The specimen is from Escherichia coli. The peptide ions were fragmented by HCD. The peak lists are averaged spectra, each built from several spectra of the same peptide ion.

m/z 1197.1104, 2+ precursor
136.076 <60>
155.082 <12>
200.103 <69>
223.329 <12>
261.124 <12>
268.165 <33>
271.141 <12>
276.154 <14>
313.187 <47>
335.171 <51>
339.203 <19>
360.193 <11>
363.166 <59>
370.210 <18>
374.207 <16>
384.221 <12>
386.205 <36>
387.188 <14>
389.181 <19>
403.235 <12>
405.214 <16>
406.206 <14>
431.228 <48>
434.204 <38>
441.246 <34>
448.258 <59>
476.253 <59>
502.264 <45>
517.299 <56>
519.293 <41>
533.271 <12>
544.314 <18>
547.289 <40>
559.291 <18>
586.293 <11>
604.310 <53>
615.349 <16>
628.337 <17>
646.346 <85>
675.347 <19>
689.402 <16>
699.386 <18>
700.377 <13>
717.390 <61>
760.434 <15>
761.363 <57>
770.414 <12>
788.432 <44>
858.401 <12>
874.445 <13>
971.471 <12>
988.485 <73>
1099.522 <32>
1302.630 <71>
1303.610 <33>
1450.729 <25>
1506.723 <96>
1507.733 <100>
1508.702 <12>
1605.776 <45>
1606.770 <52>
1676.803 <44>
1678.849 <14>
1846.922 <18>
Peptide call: GAAYLAGLAVGFWQNLDELQEK
Posterior probability: 0.99
Chemical formula: C110H165N27O33 | Calculated mass: 2392.2063 Da | Backbone bonds with an ion: 15 of 21 | Protein's organism: Escherichia coli
Marked peaks:
y2: 276.154
y4: 517.299
y5: 646.346
y6: 761.363
y7: 874.445
y8: 988.485
y10: 1302.630
y12: 1506.723
y13: 1605.776
y14: 1676.803
y16: 1846.922
b3: 200.103
b4: 363.166
b5: 476.253
b6: 547.289
b7: 604.310
b8: 717.390
b9: 788.432
y3-H2O: 386.205
y3-NH3: 387.188
y5-H2O: 628.337
y8-NH3: 971.471
y9-NH3: 1099.522
b7-H2O: 586.293
b8-H2O: 699.386
b9-H2O: 770.414
a4: 335.171
a5: 448.258
a6: 519.293
a8: 689.402
a9: 760.434
int AGLA: 313.187
int YLAG: 405.214
immonium Y: 136.076
b8-H2O iso1: 700.377
y12 iso1: 1507.733
y13 iso1: 1606.770